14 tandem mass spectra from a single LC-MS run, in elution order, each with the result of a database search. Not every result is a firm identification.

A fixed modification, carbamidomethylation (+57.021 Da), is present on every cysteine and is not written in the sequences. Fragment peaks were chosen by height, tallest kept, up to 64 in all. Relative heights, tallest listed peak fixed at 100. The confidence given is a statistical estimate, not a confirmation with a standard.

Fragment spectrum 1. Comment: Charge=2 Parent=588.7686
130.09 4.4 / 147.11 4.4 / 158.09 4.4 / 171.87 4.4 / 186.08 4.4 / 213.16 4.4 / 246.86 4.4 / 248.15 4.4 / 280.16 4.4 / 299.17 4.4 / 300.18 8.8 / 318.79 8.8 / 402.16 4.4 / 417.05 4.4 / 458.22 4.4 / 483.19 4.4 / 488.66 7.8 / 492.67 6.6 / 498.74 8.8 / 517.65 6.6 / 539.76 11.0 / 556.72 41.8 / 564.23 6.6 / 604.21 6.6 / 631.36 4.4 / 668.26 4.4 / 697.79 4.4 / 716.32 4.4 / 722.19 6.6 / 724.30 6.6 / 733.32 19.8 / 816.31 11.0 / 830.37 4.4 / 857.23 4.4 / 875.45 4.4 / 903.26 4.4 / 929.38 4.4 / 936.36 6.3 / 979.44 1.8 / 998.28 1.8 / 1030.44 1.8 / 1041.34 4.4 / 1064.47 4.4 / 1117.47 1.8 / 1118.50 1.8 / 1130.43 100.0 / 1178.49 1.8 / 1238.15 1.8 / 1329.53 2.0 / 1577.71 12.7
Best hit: RDDGCPDITK 60%
Fragment matches:
147.11 → y(1)
604.21 → b(5)
716.32 → y(6)-NH3
816.31 → b(7)
929.38 → b(8)
1030.44 → b(9)

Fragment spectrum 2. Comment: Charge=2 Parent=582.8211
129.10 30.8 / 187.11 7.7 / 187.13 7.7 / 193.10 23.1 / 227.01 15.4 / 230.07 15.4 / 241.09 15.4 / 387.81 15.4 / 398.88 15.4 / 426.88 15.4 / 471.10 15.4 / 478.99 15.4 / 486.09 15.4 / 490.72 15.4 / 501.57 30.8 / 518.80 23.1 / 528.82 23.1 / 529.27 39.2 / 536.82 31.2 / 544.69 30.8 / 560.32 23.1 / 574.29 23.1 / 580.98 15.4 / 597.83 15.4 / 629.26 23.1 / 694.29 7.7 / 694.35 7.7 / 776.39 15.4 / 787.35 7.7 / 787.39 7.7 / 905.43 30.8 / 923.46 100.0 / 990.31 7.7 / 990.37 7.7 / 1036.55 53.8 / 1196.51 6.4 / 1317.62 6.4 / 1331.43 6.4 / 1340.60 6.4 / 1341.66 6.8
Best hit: KIFSESQIGR 90%
Elemental formula: C51H85N15O16
Mass error: -1.9 ppm
From protein: phosphoenolpyruvate carboxylase (CEY00_Acc28561, A0A2R6PH86)
Organism: Actinidia chinensis
Fragment matches:
560.32 → y(5)
776.39 → y(7)
905.43 → y(8)-H2O
923.46 → y(8)
1036.55 → y(9)

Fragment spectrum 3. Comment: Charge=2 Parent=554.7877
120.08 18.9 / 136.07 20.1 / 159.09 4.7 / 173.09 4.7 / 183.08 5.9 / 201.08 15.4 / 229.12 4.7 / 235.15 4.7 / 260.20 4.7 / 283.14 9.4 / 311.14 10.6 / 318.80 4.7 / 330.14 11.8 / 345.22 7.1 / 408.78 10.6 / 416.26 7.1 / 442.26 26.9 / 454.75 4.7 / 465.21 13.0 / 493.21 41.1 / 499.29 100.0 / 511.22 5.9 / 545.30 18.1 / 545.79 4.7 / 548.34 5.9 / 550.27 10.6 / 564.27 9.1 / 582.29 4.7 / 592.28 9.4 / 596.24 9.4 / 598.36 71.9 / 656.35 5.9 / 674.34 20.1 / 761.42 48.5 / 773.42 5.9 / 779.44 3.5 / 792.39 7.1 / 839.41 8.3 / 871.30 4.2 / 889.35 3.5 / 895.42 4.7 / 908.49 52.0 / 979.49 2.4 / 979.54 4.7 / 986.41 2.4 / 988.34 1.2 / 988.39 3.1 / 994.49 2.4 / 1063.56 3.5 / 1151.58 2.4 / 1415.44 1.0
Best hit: EAFYVGPPTK 99%
Elemental formula: C53H77N11O15
Mass error: +0.7 ppm
Fragment matches:
120.08 → imm(F)
136.07 → imm(Y)
173.09 → a(2)
201.08 → b(2)
311.14 → internal-FY
330.14 → b(3)-H2O
345.22 → y(3)
442.26 → y(4)
454.75 → y(8)++
493.21 → b(4)-H2O
499.29 → y(5)
511.22 → b(4)
545.79 → parent-H2O++
592.28 → b(5)-H2O
598.36 → y(6)
761.42 → y(7)
908.49 → y(8)
979.54 → y(9)

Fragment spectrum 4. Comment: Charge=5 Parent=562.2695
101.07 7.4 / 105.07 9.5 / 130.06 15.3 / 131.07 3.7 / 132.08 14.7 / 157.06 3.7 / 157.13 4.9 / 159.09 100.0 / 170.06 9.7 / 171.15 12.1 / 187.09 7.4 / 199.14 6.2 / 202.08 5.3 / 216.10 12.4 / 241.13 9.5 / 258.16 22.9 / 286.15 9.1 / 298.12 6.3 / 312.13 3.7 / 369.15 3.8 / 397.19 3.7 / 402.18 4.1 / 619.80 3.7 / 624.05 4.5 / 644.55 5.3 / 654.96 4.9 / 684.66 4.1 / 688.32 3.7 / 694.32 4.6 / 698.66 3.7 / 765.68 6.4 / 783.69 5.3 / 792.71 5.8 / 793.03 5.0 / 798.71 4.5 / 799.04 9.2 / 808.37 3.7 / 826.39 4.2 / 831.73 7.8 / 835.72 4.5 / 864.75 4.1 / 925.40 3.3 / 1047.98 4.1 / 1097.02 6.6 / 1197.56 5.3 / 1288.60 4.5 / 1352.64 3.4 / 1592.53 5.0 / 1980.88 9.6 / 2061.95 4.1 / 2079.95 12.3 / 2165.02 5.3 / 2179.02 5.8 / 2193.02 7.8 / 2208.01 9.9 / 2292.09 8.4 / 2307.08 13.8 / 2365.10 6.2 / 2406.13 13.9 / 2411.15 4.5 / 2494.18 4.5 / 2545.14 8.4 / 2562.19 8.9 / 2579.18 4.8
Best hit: unknown

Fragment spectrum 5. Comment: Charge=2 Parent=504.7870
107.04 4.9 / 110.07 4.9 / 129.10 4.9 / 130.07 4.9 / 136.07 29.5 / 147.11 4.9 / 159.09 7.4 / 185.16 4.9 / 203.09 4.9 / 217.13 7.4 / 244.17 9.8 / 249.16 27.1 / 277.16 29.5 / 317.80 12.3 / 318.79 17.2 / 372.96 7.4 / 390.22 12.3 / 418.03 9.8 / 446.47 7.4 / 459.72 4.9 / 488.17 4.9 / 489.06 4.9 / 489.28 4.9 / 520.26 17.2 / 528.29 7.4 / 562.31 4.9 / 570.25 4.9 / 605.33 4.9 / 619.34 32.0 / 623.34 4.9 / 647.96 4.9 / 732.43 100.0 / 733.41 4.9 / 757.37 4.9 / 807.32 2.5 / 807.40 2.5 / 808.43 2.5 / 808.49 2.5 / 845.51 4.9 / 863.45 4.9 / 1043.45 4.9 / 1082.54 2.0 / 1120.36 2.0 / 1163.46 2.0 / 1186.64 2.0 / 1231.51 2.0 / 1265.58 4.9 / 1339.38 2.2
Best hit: YLIVFEPK 40%
Fragment matches:
136.07 → imm(Y)
147.11 → y(1)
244.17 → y(2)
249.16 → a(2)
277.16 → b(2)
489.28 → internal-IVFE
619.34 → y(5)
732.43 → y(6)
845.51 → y(7)

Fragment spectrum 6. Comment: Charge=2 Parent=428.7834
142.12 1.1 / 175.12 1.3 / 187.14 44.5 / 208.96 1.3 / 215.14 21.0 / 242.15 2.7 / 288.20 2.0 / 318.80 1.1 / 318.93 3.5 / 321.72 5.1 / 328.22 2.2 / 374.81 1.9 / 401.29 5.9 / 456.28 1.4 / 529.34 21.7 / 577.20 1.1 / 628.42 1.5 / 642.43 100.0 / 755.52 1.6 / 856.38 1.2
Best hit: TILQLLR 99%
Elemental formula: C39H73N11O10
Mass error: -2.3 ppm
Fragment matches:
175.12 → y(1)
187.14 → a(2)
215.14 → b(2)
242.15 → internal-LQ
288.20 → y(2)
321.72 → y(5)++
328.22 → b(3)
401.29 → y(3)
456.28 → b(4)
529.34 → y(4)
642.43 → y(5)
755.52 → y(6)

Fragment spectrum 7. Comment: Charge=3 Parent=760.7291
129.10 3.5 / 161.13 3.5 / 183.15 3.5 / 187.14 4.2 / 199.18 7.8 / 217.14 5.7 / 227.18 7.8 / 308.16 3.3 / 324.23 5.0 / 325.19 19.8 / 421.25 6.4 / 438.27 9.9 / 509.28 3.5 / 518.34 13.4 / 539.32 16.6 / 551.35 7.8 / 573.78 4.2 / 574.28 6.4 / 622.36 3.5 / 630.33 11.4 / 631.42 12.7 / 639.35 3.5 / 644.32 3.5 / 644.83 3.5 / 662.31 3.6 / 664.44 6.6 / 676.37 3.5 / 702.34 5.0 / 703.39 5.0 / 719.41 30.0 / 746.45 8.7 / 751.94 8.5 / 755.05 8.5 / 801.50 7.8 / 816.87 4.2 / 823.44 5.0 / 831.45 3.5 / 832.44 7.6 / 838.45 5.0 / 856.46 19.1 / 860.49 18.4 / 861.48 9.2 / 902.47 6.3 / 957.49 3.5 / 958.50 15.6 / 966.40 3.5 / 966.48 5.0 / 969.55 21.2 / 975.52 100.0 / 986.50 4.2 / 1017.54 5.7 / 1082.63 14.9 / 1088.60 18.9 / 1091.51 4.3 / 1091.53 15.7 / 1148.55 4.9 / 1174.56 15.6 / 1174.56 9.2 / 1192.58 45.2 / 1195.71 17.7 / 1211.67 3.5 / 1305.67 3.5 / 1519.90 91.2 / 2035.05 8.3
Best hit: no confident match

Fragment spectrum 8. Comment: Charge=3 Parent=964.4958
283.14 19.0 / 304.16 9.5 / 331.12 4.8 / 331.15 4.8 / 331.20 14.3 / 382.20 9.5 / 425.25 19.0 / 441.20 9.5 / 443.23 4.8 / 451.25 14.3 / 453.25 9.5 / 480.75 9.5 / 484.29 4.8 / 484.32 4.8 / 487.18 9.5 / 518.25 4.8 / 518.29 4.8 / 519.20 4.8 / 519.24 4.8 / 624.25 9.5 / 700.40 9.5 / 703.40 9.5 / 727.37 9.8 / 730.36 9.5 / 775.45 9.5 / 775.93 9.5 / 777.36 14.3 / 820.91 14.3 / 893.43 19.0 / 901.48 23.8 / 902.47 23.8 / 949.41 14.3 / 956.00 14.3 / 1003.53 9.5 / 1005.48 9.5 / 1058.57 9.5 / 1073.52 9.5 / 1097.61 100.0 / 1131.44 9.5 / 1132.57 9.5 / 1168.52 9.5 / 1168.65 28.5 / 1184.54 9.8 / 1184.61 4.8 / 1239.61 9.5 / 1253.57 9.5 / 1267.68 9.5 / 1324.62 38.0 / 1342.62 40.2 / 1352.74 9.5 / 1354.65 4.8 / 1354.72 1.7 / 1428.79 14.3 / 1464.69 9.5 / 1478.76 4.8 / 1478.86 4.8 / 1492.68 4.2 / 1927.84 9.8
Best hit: GPTVDGDLGVCISAPGGAVAPVPTWTLQR 60%
Fragment matches:
283.14 → internal-APGG
451.25 → y(7)++
727.37 → internal-PTWTLQ
893.43 → b(10)-H2O
901.48 → y(7)
1097.61 → y(9)
1168.65 → y(10)
1184.54 → b(12)
1253.57 → b(13)-H2O
1324.62 → b(14)-H2O
1342.62 → b(14)

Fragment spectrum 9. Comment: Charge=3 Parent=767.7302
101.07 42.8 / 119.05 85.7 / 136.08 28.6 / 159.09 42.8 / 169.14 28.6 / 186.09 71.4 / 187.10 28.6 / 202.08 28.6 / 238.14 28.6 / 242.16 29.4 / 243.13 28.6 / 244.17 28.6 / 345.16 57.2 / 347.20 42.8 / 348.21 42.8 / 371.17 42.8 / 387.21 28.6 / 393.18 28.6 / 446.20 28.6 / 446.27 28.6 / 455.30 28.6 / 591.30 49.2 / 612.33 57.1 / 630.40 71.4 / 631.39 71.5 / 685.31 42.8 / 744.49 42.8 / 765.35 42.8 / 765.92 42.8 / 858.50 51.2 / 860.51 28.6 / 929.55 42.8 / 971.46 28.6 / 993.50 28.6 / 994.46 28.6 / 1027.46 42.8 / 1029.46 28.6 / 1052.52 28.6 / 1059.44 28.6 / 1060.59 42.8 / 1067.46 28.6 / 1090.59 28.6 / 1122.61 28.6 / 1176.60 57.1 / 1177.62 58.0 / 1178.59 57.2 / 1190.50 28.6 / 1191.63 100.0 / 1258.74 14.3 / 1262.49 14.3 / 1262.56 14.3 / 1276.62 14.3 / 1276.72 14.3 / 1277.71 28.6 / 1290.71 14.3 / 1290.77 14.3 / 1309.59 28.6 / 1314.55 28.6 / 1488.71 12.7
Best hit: unknown

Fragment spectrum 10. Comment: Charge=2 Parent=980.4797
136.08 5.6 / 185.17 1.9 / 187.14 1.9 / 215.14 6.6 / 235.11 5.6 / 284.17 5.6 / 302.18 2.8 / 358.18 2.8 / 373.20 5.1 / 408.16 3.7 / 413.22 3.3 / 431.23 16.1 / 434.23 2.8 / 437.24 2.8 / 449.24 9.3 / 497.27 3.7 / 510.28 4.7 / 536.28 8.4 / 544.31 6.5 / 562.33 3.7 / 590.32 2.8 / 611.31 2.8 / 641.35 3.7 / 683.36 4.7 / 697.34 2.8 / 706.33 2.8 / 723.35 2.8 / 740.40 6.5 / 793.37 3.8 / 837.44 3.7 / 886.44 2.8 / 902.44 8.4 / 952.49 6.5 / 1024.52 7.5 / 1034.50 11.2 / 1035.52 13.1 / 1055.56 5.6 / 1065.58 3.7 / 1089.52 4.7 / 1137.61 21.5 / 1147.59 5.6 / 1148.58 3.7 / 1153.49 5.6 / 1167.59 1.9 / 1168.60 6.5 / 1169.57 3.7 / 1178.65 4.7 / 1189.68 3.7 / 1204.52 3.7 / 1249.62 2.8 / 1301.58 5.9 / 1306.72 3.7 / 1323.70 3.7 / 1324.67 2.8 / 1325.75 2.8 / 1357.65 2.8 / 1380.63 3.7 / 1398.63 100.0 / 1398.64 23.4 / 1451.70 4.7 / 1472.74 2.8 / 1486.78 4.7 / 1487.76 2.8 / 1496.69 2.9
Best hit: TISFIPPDGSFDLMTYR 90%
Elemental formula: C90H134N20O27S
Mass error: +0.0 ppm
Fragment matches:
136.08 → imm(Y)
187.14 → a(2)
215.14 → b(2)
235.11 → internal-SF
284.17 → b(3)-H2O
431.23 → b(4)-H2O
449.24 → b(4)
544.31 → b(5)-H2O
562.33 → b(5)
683.36 → y(5)
1089.52 → y(9)
1204.52 → y(10)
1301.58 → y(11)
1380.63 → y(12)-H2O
1398.63 → y(12)

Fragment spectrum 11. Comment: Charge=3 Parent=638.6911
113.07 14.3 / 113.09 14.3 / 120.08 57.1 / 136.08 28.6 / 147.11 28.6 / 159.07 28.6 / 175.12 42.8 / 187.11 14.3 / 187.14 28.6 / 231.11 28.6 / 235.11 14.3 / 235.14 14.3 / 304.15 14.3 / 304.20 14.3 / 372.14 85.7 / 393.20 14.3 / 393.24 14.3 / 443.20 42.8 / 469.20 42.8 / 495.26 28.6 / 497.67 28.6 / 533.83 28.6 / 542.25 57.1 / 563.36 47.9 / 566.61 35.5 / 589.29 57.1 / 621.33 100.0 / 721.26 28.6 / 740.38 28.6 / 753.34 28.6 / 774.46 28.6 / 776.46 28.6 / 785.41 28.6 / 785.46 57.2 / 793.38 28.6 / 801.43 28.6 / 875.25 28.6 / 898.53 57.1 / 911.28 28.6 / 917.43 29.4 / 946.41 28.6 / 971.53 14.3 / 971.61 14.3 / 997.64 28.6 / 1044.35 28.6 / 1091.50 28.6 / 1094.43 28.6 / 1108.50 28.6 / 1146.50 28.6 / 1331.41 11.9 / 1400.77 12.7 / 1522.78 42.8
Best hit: no confident match

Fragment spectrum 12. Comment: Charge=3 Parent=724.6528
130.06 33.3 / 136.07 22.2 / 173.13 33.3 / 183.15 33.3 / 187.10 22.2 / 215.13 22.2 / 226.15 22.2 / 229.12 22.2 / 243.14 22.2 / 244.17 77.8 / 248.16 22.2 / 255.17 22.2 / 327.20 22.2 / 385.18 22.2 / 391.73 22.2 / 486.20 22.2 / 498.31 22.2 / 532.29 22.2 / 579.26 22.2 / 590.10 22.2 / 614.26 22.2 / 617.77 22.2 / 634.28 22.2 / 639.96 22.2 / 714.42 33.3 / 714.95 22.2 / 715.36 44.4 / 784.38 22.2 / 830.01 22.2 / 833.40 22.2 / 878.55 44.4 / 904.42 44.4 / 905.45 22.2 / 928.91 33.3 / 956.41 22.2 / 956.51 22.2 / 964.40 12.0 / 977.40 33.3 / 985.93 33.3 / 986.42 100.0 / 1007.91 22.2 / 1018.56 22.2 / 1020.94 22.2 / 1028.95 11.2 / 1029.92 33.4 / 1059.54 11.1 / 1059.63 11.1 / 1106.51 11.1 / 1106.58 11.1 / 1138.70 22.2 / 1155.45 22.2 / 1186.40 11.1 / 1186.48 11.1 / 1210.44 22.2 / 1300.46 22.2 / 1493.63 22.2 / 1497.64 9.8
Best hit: unknown

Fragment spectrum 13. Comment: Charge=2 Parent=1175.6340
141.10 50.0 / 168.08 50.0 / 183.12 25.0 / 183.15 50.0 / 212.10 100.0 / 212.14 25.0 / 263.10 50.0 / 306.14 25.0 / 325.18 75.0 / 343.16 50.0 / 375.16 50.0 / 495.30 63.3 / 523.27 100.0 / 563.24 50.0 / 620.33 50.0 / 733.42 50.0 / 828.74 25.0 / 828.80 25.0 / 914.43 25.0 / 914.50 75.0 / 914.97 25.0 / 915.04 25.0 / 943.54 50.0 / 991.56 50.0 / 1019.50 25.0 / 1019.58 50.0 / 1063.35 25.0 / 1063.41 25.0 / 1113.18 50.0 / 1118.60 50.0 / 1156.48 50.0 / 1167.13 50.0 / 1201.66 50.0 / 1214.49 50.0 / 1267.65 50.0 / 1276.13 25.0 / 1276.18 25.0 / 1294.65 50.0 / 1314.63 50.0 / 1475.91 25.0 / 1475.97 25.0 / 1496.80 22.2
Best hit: NPTPIPIPLIDINYLIESDGR 30%
Fragment matches:
212.10 → b(2)
563.24 → y(5)
620.33 → b(6)
733.42 → b(7)
914.50 → y(16)++
1019.58 → y(18)++
1118.60 → y(20)++
1167.13 → parent-NH3++
1294.65 → y(11)

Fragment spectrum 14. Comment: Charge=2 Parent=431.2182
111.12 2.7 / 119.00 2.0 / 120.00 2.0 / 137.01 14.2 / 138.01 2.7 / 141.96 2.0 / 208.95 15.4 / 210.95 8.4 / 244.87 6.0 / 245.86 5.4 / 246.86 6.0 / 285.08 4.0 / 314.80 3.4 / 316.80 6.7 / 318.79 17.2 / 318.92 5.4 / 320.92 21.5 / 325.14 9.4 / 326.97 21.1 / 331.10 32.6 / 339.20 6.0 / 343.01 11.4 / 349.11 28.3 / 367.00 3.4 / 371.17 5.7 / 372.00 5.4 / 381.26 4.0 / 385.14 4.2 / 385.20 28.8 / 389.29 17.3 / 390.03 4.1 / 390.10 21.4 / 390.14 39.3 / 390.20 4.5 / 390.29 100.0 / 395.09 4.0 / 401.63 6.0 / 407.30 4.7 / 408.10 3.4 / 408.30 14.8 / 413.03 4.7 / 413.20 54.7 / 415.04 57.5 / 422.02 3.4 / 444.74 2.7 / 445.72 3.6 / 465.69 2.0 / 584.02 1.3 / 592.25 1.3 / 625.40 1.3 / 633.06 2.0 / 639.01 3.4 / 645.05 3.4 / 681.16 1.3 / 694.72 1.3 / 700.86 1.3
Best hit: unknown

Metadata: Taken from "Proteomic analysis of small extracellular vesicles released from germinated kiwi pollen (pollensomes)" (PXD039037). The biological source of the sample is Actinidia chinensis. Sample details: material: extracellular vesicles from pollen; treatment: germinated pollen; medium: germination medium (10% sucrose, boric acid, calcium nitrate). The digest was prepared with trypsin. For these measurements the instrument was TripleTOF 6600.